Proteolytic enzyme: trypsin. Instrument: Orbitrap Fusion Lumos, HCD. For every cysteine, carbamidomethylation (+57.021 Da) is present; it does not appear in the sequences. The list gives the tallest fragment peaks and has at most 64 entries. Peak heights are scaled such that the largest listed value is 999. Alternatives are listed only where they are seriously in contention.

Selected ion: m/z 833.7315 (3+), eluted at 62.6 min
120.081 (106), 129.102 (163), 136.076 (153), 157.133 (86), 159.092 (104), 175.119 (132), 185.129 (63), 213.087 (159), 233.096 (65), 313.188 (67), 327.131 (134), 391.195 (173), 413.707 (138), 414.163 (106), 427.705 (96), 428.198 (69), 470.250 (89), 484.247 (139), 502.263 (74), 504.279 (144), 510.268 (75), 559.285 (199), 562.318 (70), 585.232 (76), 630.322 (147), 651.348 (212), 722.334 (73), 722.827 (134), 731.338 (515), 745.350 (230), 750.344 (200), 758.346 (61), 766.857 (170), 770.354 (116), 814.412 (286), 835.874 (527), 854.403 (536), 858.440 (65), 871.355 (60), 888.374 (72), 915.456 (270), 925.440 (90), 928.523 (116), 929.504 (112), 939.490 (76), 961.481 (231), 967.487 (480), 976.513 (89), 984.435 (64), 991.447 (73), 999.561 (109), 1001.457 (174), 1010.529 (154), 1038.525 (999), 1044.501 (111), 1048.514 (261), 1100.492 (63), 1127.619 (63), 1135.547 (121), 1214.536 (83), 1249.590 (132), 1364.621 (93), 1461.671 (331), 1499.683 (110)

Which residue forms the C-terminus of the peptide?
R (arginine).

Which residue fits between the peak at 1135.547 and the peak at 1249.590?
Subtraction gives 114.043, which matches the residue mass of asparagine (N) (114.043).

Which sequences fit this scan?
1. AGEDREPVIAPDNSSFYFLSER, 0.99

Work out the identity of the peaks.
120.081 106 immonium F
129.102 163 ?
136.076 153 immonium Y
157.133 86 IA-CO internal
159.092 104 ?
175.119 132 y1
185.129 63 IA internal
213.087 159 PD internal
233.096 65 ?
313.188 67 ?
327.131 134 PDN internal
391.195 173 y3
413.707 138 ?
414.163 106 PDNS internal
427.705 96 b8++
428.198 69 ?
470.250 89 ?
484.247 139 b9++
502.263 74 ?
504.279 144 y4
510.268 75 ?
559.285 199 b11-H2O++
562.318 70 ?
585.232 76 ?
630.322 147 ?
651.348 212 y5
722.334 73 y12-H2O++
722.827 134 y12-NH3++
731.338 515 y12++
745.350 230 ?
750.344 200 ?
758.346 61 y13-NH3++
766.857 170 y13++
770.354 116 ?
814.412 286 y6
835.874 527 ?
854.403 536 b8
858.440 65 ?
871.355 60 ?
888.374 72 ?
915.456 270 ?
925.440 90 ?
928.523 116 ?
929.504 112 ?
939.490 76 a9
961.481 231 y7
967.487 480 b9
976.513 89 ?
984.435 64 ?
991.447 73 ?
999.561 109 ?
1001.457 174 ?
1010.529 154 a10
1038.525 999 b10
1044.501 111 ?
1048.514 261 y8
1100.492 63 ?
1127.619 63 ?
1135.547 121 y9
1214.536 83 ?
1249.590 132 y10
1364.621 93 ?
1461.671 331 y12
1499.683 110 ?
Likely co-fragmented peptide: TMVCPANNIPDGWEGLDAGPETR, charge 3, m/z 834.05; its peaks: b2 (233.10) | y4 (502.26) | y6 (630.32) | y7 (745.35) | y8 (858.44) | b8 (888.37) | y9 (915.46) | b9 (1001.46) | y10 (1044.50) | y14 (1499.68)